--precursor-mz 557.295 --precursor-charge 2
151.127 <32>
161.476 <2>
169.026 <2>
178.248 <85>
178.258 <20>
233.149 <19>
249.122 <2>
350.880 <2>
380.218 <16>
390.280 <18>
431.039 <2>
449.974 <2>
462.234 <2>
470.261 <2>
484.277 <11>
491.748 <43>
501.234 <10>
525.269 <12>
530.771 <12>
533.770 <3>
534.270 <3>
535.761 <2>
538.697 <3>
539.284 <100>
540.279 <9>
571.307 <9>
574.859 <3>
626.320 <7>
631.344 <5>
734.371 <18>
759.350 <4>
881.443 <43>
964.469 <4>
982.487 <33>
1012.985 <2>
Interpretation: QLLDTYFTL, 0.99
Molecular formula: C53H80N10O16 | Calculated mass: 1112.5754 Da | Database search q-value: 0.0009 | From protein: UV radiation resistance-associated gene protein (UVRAG, Q9P2Y5) | Position in protein: 60-68 | Organism: Homo sapiens | Measured neutral mass: 1112.575 Da | Order not fixed by the main ion series: Q1-L3
What each peak is:
233.149 → y2
380.218 → y3
759.350 → y6
470.261 → b4
571.307 → b5
734.371 → b6
881.443 → b7
982.487 → b8
525.269 → y4-H2O
626.320 → y5-H2O
964.469 → b8-H2O

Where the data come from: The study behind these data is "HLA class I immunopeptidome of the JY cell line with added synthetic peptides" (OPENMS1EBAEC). Source species: Homo sapiens. Experimental condition: strain: JY cell line. These are peptides measured without any protease digest. Fragmentation: CID.